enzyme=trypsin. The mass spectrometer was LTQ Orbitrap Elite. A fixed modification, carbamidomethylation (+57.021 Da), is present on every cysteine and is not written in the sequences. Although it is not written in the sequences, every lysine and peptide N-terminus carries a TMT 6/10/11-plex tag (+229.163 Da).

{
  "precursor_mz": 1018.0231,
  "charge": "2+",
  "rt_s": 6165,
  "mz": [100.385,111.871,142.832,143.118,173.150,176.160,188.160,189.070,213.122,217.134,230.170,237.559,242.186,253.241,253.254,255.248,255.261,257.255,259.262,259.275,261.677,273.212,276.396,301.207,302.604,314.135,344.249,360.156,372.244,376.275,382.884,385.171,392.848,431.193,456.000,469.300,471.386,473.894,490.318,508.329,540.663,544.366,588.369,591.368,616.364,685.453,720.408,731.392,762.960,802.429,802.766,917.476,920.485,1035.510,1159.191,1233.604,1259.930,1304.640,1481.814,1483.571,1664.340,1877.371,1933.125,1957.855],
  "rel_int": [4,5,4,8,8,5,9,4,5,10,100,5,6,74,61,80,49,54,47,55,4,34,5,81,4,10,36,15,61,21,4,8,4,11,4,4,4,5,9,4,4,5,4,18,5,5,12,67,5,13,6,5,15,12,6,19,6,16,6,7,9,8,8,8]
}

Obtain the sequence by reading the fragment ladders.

With a charge of 2+, the precursor at m/z 1018.0231 amounts to 2034.032 Da as a neutral molecule.

Start at 19.018 (water plus a proton) and follow the y series from the C-terminus:
y1 376.275: +357.257 = K(+229.16)
y2 490.318: +114.043 = N
y3 591.368: +101.050 = T
y4 720.408: +129.040 = E
y6 920.485: +200.077 = possibly A + E
y7 1035.510: +115.025 = D
y(n) 1304.640: +269.130 = a gap, not read here
Step from the final y ion to the whole peptide (MH+): 730.40 = a gap, not read here

Beginning at a proton (1.007), read the b ions from the N-terminus:
b1 301.207: +300.200 = A with the terminal +229.16
b2 372.244: +71.037 = A
b3 469.300: +97.056 = P
b4 616.364: +147.064 = F
b5 731.392: +115.028 = D
b6 802.429: +71.037 = A

The complement of y 1035.510 lies 198.11 from b 802.429: possibly P + T

Result: AAPFDA[gap 198.11]D[gap 200.077]ETNK, incomplete where a mass is shown.

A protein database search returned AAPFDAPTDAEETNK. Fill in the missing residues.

The gap of 198.11 is PT, calculated 198.100.
The gap of 200.077 is AE, calculated 200.080.
Whole peptide: calculated 2034.031 Da, measured 2034.032.

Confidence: almost certain, 99%
Fragment assignments: y1 +K at 376.275; y2 +N at 490.318; y3 +T at 591.368; y4 +E at 720.408; y6 +AE at 920.485; y7 +D at 1035.510; y10 +APT at 1304.640; b1 +A at 301.207; b2 +A at 372.244; b3 +P at 469.300; b4 +F at 616.364; b5 +D at 731.392; b6 +A at 802.429; a1 at 273.212; a2 at 344.249; a4 at 588.369; internal-PTD at 314.135; internal-PFD at 360.156; internal-DAPT at 385.171; internal-APFD at 431.193; cleaved tag at 230.170